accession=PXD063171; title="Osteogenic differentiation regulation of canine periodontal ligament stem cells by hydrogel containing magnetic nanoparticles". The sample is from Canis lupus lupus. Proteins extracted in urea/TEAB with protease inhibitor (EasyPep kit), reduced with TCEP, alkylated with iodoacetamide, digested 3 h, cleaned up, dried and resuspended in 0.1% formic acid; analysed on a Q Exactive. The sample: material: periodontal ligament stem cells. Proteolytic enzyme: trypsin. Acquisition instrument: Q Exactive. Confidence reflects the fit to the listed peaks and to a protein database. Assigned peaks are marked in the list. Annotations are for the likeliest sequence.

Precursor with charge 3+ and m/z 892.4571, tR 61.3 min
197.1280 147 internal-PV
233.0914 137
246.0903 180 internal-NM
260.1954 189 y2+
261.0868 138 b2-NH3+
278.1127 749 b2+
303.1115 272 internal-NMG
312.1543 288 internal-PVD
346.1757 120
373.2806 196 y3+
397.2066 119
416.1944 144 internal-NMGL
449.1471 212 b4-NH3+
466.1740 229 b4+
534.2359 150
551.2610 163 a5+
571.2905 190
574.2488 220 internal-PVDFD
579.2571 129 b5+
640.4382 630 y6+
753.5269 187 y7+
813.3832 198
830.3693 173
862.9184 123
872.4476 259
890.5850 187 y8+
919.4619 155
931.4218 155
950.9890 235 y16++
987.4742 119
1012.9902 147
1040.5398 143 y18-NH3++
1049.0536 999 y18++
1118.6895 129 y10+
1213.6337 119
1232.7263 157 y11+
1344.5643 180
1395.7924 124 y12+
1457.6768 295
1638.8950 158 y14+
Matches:
#1 YNMGLPVDFDQYNDLHLPAVILK (99%)
PTMs: none
Elemental formula: C124H187N29O35S
Theoretical neutral mass: 2674.3465 Da
Precursor mass error: +1.1 ppm
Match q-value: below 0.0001
Neutral mass: 2674.349 Da